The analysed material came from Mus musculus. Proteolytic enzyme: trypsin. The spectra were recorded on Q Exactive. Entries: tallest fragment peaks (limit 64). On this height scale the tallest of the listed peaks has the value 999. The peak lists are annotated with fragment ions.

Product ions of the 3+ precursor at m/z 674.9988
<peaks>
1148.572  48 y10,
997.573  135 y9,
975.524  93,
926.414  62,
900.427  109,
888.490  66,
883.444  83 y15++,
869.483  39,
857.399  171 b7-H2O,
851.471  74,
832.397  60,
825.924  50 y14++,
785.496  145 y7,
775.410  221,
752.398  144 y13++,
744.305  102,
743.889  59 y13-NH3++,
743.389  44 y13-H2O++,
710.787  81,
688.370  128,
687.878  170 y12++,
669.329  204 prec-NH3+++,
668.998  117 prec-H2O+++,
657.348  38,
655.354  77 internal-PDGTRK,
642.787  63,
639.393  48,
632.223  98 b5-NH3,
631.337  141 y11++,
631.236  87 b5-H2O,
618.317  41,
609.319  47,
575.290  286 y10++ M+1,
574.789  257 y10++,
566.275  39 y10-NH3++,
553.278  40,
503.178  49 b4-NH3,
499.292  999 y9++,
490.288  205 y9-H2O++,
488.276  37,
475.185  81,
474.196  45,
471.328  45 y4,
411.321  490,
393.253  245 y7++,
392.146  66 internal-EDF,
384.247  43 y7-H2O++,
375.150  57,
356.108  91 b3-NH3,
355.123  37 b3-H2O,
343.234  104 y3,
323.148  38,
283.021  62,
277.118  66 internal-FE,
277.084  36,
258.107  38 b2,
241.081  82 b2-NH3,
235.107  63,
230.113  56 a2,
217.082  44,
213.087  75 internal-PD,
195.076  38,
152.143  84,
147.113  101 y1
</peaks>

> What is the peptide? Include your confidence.
QEDFELLC[+47.9847]PDGTRKPVK
Confidence in the match: 0.90

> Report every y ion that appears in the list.
y1, y3, y4, y7, y9, y10, y11, y12, y13, y14 and y15.

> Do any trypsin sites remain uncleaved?
1 in total, after R13.

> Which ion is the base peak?
Peak m/z 499.292 -> y9++: the last 9 residues (PDGTRKPVK), charge 2+.

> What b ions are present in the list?
b2.